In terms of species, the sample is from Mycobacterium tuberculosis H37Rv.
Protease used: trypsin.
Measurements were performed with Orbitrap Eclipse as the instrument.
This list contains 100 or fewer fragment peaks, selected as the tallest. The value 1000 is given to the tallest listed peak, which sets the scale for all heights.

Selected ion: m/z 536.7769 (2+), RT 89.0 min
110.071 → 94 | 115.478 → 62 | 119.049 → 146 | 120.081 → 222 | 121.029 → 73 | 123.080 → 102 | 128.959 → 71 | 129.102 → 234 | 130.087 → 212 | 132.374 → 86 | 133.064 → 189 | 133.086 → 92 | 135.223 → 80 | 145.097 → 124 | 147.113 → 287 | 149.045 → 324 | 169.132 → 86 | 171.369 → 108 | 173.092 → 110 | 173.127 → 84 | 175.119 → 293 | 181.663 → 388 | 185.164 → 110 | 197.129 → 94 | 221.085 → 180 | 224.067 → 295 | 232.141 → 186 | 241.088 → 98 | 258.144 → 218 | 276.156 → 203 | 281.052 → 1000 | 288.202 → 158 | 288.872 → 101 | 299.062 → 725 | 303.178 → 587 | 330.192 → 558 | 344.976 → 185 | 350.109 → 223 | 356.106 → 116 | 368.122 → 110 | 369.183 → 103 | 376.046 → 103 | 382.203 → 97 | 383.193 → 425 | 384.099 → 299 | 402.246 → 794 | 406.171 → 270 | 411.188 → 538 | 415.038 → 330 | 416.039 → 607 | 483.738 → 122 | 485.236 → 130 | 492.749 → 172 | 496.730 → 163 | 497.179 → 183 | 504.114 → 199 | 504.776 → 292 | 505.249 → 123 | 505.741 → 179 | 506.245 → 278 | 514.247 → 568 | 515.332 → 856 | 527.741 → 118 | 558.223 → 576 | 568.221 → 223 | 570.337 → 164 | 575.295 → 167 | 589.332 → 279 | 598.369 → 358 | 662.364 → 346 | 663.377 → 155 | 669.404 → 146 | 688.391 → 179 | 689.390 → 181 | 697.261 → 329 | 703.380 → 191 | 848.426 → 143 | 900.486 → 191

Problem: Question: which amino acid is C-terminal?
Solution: The residue is arginine (R).

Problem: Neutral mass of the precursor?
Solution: In daltons, 1071.539, from (m/z − 1.00728) × 2.

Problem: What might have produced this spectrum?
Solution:
#1 (pyro)-QADLM(ox)IVAGR [firm]

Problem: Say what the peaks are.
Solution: 515.332 = y5 | 402.246 = y4 | 303.178 = y3 | 558.223 = b5 | 411.188 = b4 | 383.193 = a4 | 598.369 = y6-CH4SO | 662.364 = y6 | 175.119 = y1 | 504.776 = p-CH4SO 2+ | 232.141 = y2